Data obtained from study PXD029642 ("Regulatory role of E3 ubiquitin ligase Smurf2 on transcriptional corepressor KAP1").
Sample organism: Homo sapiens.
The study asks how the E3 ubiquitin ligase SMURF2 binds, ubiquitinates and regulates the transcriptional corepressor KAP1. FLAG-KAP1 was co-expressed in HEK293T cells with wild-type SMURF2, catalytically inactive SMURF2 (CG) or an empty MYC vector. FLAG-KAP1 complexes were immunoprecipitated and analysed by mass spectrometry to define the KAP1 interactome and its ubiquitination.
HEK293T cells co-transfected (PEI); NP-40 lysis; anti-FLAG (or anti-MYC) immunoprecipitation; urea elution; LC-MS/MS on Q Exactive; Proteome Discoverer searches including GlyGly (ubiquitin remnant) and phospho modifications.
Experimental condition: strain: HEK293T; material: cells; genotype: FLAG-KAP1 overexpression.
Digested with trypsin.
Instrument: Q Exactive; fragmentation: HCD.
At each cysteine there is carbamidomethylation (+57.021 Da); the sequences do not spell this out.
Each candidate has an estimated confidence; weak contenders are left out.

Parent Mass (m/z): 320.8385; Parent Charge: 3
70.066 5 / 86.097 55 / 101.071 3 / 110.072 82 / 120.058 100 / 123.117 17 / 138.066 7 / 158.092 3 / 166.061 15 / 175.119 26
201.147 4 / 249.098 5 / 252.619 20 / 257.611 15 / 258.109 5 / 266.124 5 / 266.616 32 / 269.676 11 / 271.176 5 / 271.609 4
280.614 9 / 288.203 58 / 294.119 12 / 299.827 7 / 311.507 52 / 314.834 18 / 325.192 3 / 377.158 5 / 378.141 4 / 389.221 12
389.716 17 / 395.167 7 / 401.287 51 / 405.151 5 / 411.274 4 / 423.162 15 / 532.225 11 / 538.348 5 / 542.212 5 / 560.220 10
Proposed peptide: (fo)-HQEHILR [leaning, 75%]
Precursor neutral mass: 959.494 Da
Fragment matches: 175.12 -> y1 +R; 288.20 -> y2 +L; 401.29 -> y3 +I; 201.15 -> y3^2; 538.35 -> y4 +H; 269.68 -> y4^2; 166.06 -> b1 +(fo)-H; 294.12 -> b2 +Q; 423.16 -> b3 +E; 560.22 -> b4 +H; 280.61 -> b4^2; 158.09 -> y1-NH3; 271.18 -> y2-NH3; 325.19 -> y5-H2O^2; 389.22 -> y6-H2O^2; 389.72 -> y6-NH3^2; 405.15 -> b3-H2O; 542.21 -> b4-H2O; 271.61 -> b4-H2O^2; 138.07 -> a1; 266.12 -> a2; 395.17 -> a3; 532.23 -> a4; 314.83 -> precursor-H2O^3; 258.11 -> int. QE; 86.10 -> L/I immonium; 101.07 -> Q immonium; 110.07 -> H immonium